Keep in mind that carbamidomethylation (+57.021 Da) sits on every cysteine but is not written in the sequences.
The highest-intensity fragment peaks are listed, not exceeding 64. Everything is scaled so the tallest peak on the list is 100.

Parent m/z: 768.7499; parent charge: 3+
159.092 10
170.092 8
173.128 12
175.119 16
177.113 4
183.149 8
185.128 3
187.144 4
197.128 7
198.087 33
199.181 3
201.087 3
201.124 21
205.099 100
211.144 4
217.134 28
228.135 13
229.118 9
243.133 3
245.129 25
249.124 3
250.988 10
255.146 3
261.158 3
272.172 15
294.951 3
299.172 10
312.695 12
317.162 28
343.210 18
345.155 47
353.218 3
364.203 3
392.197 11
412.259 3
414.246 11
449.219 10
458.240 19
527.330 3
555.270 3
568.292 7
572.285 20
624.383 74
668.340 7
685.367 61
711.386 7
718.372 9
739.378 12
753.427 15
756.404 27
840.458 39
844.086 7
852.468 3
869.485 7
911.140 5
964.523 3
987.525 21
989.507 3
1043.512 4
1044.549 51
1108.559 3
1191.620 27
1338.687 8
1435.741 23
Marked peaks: [(175.119, "y1 +R"), (272.172, "y2 +P"), (343.210, "y3 +A"), (414.246, "y4 +A"), (527.330, "y5 +L"), (624.383, "y6 +P"), (312.695, "y6^2"), (753.427, "y7 +E"), (840.458, "y8 +S"), (987.525, "y9 +F"), (1044.549, "y10 +G"), (1191.620, "y11 +F"), (1338.687, "y12 +F"), (1435.741, "y13 +P"), (718.372, "y13^2"), (198.087, "b2 +[+26.0157]-NG"), (345.155, "b3 +F"), (458.240, "b4 +L"), (572.285, "b5 +N"), (685.367, "b6 +L"), (756.404, "b7 +A"), (869.485, "b8 +L"), (255.146, "y2-NH3"), (668.340, "b6-NH3"), (739.378, "b7-NH3"), (852.468, "b8-NH3"), (170.092, "a2"), (317.162, "a3"), (183.149, "internal LP-CO"), (185.128, "internal LA"), (205.099, "internal GF"), (211.144, "internal LP"), (217.134, "internal PF-CO"), (228.135, "internal LN"), (245.129, "internal PF"), (261.158, "internal FL"), (299.172, "internal NLA"), (353.218, "internal PLAA"), (392.197, "internal PFF"), (412.259, "internal LNLA"), (449.219, "internal PFFG")]
Suggested sequence: [+26.0157]-NGFLNLALPFFGFSEPLAAPR [good, 85%]; else none of these [speculative, 15%]
PTMs: an acetaldehyde adduct on the N-terminus
Theoretical neutral mass: 2303.2103 Da
Mass error: +7.6 ppm
Intensity explained: 86%
Bonds covered: 19 of 20
Observed mass: 2303.228 Da
Residues the ladder does not order: N1-G2

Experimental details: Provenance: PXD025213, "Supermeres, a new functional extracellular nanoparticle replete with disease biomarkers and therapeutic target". The sample comes from Homo sapiens. The digestion used trypsin. The mass spectrometer used was Q Exactive Plus, with HCD as the fragmentation method.